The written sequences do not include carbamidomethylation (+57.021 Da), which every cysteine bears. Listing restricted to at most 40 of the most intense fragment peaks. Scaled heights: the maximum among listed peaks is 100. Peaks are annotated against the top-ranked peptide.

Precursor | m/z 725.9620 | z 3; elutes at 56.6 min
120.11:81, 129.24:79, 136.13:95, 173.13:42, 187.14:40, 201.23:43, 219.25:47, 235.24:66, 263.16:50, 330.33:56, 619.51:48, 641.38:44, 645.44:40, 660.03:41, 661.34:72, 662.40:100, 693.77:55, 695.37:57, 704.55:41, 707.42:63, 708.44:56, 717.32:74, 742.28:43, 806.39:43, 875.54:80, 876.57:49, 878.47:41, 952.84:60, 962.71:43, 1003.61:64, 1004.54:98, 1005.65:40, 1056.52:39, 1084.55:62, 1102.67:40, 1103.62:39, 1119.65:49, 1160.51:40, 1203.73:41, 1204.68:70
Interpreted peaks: y6 707.42, y7 +V 806.39, y9 +DY 1084.55, b2 +GD 173.13, immonium Y 136.13
Proposed sequence: GDDEEGECSIDYVEM[Oxidation]AVNK (tentative)
Observed mass: 2174.864 Da

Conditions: Origin (species): Homo sapiens. Protease: trypsin. Mass spectrometer Orbitrap Fusion, fragmentation HCD. MS2 resolution: low (0.5 m/z tolerance).